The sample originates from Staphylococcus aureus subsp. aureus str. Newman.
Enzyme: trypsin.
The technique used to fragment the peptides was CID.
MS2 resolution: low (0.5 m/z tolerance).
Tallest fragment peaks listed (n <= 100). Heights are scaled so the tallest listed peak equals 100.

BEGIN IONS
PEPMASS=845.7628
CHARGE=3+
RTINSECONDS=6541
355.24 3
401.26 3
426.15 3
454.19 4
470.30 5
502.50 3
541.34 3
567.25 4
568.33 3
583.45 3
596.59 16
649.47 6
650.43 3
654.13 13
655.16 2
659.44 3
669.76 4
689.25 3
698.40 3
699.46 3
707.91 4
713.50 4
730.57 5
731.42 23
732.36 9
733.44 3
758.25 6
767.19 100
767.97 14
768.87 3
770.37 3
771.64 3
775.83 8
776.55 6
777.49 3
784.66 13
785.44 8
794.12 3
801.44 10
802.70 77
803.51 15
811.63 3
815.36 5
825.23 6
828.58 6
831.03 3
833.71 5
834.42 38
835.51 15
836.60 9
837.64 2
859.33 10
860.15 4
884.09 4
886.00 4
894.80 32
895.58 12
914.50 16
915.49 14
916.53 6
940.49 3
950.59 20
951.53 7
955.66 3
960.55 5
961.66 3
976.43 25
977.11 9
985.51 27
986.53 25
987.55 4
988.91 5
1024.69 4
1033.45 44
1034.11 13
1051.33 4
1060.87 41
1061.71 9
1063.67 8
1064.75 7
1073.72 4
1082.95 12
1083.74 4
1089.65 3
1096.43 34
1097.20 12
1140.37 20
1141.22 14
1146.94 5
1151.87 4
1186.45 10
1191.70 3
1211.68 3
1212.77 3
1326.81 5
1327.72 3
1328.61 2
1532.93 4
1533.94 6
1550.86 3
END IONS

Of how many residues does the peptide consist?
Number of residues: 22.

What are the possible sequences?
1) QQDVNYALAPEDKIDGEFTIIR: 0.99

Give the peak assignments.
401.26 [y3], 454.19 [b4-NH3], 596.59 [y10 2+], 649.47 [y5], 650.43 [y5 isotope], 654.13 [y11 2+], 731.42 [b6-NH3], 732.36 [b6-NH3 isotope], 767.19 [y13 2+], 784.66 [b14-H2O 2+], 801.44 [b7-H2O], 802.70 [y14 2+], 859.33 [y15 2+], 894.80 [y16 2+], 914.50 [b8-H2O], 950.59 [y8], 951.53 [y8 isotope], 976.43 [y17 2+], 985.51 [b9-H2O], 1033.45 [y18 2+], 1063.67 [y9], 1064.75 [y9 isotope], 1082.95 [y19 2+], 1140.37 [y20 2+], 1191.70 [y10], 1532.93 [y13]